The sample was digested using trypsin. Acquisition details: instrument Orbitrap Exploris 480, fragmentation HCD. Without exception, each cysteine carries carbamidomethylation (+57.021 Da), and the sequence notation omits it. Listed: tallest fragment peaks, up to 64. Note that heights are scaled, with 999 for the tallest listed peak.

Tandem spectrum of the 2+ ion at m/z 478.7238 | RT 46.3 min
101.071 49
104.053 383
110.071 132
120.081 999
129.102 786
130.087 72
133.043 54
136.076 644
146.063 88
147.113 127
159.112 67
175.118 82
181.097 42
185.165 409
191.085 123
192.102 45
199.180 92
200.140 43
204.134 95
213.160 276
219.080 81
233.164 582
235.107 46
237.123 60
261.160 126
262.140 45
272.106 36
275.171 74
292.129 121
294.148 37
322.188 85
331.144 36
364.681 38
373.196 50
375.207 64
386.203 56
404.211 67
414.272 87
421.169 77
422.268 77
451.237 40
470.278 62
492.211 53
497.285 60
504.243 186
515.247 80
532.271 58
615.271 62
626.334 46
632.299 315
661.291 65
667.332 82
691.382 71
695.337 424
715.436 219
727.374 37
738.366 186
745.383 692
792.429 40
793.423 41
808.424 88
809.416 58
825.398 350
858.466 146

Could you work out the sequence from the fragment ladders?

Charge 2+ and m/z 478.7238 put the neutral mass of the precursor at 955.433 Da.

y series, read from the C-terminus, beginning at water plus a proton (19.018):
y1 147.113: +128.095 = K
y2 262.140: +115.027 = D
y 667.332: +405.192 = an unread stretch
y 738.366: +71.034 = A
y 825.398: +87.032 = S
Subtracting the last y ion from MH+: 131.04 = M

So far the sequence reads MSA<405.192>DK, with masses in place of the unread parts.

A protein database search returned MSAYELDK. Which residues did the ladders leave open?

YEL weighs 405.190, for the gap of 405.192.
Calculated mass 955.432 Da; observed 955.433 Da.

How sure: 0.95
Ion assignments: 147.11 is y1+ | 262.14 is y2+ | 667.33 is y5+ | 738.37 is y6+ | 825.40 is y7+ | 219.08 is b2+ | 129.10 is y1-H2O+ | 130.09 is y1-NH3+ | 272.11 is b3-H2O+ | 191.09 is a2+ | 104.05 is M immonium | 136.08 is Y immonium